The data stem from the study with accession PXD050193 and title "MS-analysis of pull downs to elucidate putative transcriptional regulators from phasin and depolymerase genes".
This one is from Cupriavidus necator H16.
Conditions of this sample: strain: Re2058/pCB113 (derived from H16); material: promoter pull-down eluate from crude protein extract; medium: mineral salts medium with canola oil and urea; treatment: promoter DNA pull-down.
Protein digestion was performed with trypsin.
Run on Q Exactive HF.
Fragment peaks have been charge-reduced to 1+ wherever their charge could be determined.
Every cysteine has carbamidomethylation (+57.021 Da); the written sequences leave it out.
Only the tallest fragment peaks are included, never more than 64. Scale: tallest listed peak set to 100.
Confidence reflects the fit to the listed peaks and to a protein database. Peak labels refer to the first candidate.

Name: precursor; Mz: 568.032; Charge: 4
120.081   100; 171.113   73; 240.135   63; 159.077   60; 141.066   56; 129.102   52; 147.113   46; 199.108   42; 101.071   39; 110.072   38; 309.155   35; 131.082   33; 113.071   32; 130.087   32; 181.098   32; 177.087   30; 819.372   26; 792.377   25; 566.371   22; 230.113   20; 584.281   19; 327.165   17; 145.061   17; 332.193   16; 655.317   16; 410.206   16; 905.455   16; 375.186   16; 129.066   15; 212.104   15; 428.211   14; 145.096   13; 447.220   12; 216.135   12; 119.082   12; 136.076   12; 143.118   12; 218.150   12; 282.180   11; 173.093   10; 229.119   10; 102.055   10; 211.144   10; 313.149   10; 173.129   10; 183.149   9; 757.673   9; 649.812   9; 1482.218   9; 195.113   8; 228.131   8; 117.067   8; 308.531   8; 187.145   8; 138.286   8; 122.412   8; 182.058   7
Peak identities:
147.113,y1 +K
218.150,y2 +A
332.193,y3 +N
447.220,y4 +D
584.281,y5 +H
655.317,y6 +A
792.377,y7 +H
905.455,y8 +L
159.077,b2 +GT
129.102,y1-18
130.087,y1-17
141.066,b2-18
240.135,b3-18
131.082,a2
117.067,int(SG-28)
129.066,int(GA)
145.061,int(SG)
145.096,int(TA-28)
171.113,int(PT-28)
173.093,int(TA)
181.098,int(PT-18)
199.108,int(PT)
212.104,int(TQ-18)
230.113,int(TQ)
309.155,int(PTQ-18)
327.165,int(PTQ)
428.211,int(PTQT)
101.071,Imm-Q
110.072,Imm-H
120.081,Imm-F
Peptide matches:
* GTVPTQTASGAFM(+15.99)VLHAHDNAK	good
Modified residues: oxidation on M13; Elemental formula: C97H153N29O32S; Share of listed intensity explained: 74%; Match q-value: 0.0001; Taxon: Cupriavidus necator